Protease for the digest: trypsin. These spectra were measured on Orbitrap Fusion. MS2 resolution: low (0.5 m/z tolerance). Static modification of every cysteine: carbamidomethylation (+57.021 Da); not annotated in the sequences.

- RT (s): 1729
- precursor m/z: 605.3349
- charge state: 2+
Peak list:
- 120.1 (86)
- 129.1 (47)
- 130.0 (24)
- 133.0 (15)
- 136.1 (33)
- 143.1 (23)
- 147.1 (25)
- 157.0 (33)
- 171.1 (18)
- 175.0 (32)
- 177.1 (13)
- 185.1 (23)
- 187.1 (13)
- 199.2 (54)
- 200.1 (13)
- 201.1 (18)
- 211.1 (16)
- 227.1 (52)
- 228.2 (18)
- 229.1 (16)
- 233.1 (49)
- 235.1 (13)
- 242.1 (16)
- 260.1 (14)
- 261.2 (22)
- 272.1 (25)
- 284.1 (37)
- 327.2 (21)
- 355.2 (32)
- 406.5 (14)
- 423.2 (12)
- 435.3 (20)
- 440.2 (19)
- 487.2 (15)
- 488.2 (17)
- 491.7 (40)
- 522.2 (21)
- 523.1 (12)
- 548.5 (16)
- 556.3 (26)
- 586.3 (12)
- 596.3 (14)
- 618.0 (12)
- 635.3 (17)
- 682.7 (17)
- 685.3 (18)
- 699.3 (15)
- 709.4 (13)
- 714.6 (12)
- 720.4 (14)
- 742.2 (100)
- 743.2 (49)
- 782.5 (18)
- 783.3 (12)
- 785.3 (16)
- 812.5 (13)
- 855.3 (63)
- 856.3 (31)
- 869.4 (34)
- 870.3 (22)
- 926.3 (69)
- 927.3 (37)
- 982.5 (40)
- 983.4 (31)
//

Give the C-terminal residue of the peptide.
R, that is, arginine.

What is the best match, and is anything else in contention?
1. GLIALGEYAFR - high, 99%

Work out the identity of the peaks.
imm(F)	120.1
imm(Y)	136.1
a2+	143.1
y1-H2O+	157.0
b2+	171.1
y1+	175.0
b3+	284.1
a4+	327.2
b4+	355.2
a5+	440.2
y4+	556.3
precursor-H2O++	596.3
y5+	685.3
y6+	742.2
y6+ 13C	743.2
y7+	855.3
y7+ 13C	856.3
y8+	926.3
y8+ 13C	927.3

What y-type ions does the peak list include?
y1, y4, y5, y6, y7 and y8.

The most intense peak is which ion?
Peak at m/z 742.2, assigned y6+: the last 6 residues (GEYAFR), charge 1+.